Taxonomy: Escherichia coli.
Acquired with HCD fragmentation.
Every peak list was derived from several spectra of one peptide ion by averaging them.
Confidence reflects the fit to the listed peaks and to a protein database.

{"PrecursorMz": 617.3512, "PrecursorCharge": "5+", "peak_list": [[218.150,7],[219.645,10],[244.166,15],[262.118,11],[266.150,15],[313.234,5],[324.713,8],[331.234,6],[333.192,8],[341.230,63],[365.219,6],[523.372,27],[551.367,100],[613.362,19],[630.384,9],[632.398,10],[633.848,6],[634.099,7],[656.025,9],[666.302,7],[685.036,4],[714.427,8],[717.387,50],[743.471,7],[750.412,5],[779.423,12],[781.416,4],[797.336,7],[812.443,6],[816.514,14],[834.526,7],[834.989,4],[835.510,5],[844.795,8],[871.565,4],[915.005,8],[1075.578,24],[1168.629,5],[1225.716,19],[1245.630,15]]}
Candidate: RALPLPVSVPSHC[Carbamidomethyl]ALMKPAADKLAVELAK
Chance of being right: 99%
Molecular formula: C138H236N38O37S2
Explained intensity: 79%
Cleavages seen: 17 of 28
Protein's organism: Escherichia coli
Residues the ladder does not order: R1-L3, A14-K17, P18-D21, A24-E26, A28-K29
Explained peaks:
| m/z | ion |
|---|---|
| 218.150 | y(2) |
| 219.645 | b(4) 2+ |
| 313.234 | a(3) |
| 324.713 | b(6) 2+ |
| 331.234 | y(3) |
| 341.230 | b(3) |
| 523.372 | a(5) |
| 551.367 | b(5) |
| 613.362 | y(12) 2+ |
| 630.384 | y(6) |
| 656.025 | y(18) 3+ |
| 666.302 | internal-PSHC[Carbamidomethyl]AL |
| 685.036 | y(19) 3+ |
| 717.387 | y(20) 3+ |
| 743.471 | y(7) |
| 750.412 | y(21) 3+ |
| 779.423 | y(22) 3+ |
| 812.443 | y(23) 3+ |
| 816.514 | b(8)-H2O |
| 834.526 | b(8) |
| 834.989 | y(16) 2+ |
| 844.795 | y(24) 3+ |
| 871.565 | y(8) |
| 915.005 | y(17) 2+ |
| 1075.578 | y(20) 2+ |
| 1168.629 | y(22) 2+ |
| 1225.716 | y(12) |